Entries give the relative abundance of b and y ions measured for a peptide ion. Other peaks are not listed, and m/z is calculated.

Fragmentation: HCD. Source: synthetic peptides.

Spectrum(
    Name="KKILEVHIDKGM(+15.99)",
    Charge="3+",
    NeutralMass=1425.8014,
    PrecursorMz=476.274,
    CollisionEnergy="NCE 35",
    Mz=np.array([129.102,166.053,223.075,242.186,257.197,351.170,358.673,370.281,408.208,424.771,466.197,472.729,481.313,483.365,529.271,538.827,579.281,585.813,612.408,649.860,711.476,716.340,815.408,944.451,1057.535]),
    int=np.array([100.0,15.0,11.0,4.0,8.0,11.0,43.0,4.0,19.0,8.0,24.0,8.0,2.0,1.0,19.0,3.0,28.0,24.0,5.0,19.0,3.0,17.0,5.0,4.0,3.0]),
    annotation=["b2 2+","y1","y2","b4 2+","b2","y3","y6 2+","b3","y7 2+","b7 2+","y4","y8 2+","b8 2+","b4","y9 2+","b9 2+","y5","y10 2+","b5","y11 2+","b6","y6","y7","y8","y9"]
)

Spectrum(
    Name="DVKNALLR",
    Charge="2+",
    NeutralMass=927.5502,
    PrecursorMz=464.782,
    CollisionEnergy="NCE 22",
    Mz=np.array([175.119,215.103,288.203,343.198,357.735,401.287,407.269,457.241,472.324,528.278,586.367,641.362,714.462,754.446]),
    int=np.array([6.0,8.0,3.0,3.0,74.0,5.0,100.0,4.0,11.0,2.0,47.0,1.0,23.0,3.0]),
    annotation=["y1","b2","y2","b3","y6 2+","y3","y7 2+","b4","y4","b5","y5","b6","y6","b7"]
)

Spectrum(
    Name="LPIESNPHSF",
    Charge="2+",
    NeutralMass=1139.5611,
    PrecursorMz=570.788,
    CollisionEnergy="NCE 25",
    Mz=np.array([166.086,211.144,253.118,324.228,390.177,444.732,453.271,465.719,487.230,488.248,514.246,601.273,654.346,688.305,751.398,817.348,888.457,930.432,1027.484]),
    int=np.array([6.0,18.0,6.0,4.0,3.0,13.0,6.0,5.0,9.0,17.0,100.0,2.0,2.0,12.0,5.0,21.0,5.0,25.0,9.0]),
    annotation=["y1","b2","y2","b3","y3","b8 2+","b4","y8 2+","y4","b9 2+","y9 2+","y5","b6","y6","b7","y7","b8","y8","y9"]
)

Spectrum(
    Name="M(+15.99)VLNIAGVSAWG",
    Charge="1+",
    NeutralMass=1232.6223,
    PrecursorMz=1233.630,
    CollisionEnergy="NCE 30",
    Mz=np.array([247.111,360.195,474.238,587.322,658.359,715.381,814.449,901.481]),
    int=np.array([55.0,56.0,83.0,100.0,29.0,20.0,33.0,14.0]),
    annotation=["b2","b3","b4","b5","b6","b7","b8","b9"]
)

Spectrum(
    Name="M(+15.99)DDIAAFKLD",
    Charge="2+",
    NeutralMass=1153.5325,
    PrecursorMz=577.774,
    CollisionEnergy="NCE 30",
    Mz=np.array([134.045,247.129,263.070,375.224,378.097,491.181,522.292,562.218,593.329,633.255,664.366,777.451,780.323,892.477,1007.504]),
    int=np.array([6.0,20.0,52.0,45.0,100.0,23.0,32.0,10.0,34.0,15.0,74.0,16.0,12.0,18.0,6.0]),
    annotation=["y1","y2","b2","y3","b3","b4","y4","b5","y5","b6","y6","y7","b7","y8","y9"]
)

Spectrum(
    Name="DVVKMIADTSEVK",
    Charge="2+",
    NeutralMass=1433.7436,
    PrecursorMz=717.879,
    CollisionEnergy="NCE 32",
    Mz=np.array([147.113,215.103,246.181,314.171,375.224,442.266,462.256,561.297,563.304,573.307,610.831,660.366,678.330,749.368,757.428,862.452,872.455,993.492,1060.534,1121.587,1189.577,1220.656]),
    int=np.array([36.0,79.0,35.0,20.0,3.0,8.0,10.0,47.0,35.0,32.0,24.0,11.0,17.0,49.0,5.0,62.0,8.0,100.0,3.0,46.0,11.0,10.0]),
    annotation=["y1","b2","y2","b3","y3","b4","y4","y10 2+","y5","b5","y11 2+","y12 2+","y6","y7","b7","y8","b8","y9","b10","y10","b11","y11"]
)

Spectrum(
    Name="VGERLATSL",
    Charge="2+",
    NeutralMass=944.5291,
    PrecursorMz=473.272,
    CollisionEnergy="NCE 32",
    Mz=np.array([132.102,157.097,219.134,286.140,313.685,320.182,364.208,407.725,442.241,555.325,626.362,660.404,727.410,789.446,814.442,846.468]),
    int=np.array([78.0,10.0,96.0,2.0,3.0,6.0,2.0,1.0,20.0,14.0,70.0,7.0,81.0,19.0,65.0,100.0]),
    annotation=["y1","b2","y2","b3","b6 2+","y3","b7 2+","b8 2+","b4","b5","b6","y6","b7","y7","b8","y8"]
)

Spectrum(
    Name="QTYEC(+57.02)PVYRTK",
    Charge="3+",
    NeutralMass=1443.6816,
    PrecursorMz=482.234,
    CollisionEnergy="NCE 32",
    Mz=np.array([147.113,230.114,248.160,284.166,333.700,382.227,393.177,404.262,462.242,522.219,526.763,567.325,599.271,608.295,649.795,658.819,666.393,682.250,763.446,923.477,1052.519]),
    int=np.array([4.0,3.0,3.0,4.0,2.0,47.0,2.0,11.0,36.0,6.0,10.0,97.0,1.0,11.0,3.0,2.0,32.0,4.0,100.0,13.0,5.0]),
    annotation=["y1","b2","y2","y4 2+","y5 2+","y6 2+","b3","y3","y7 2+","b4","y8 2+","y4","b9 2+","y9 2+","b10 2+","y10 2+","y5","b5","y6","y7","y8"]
)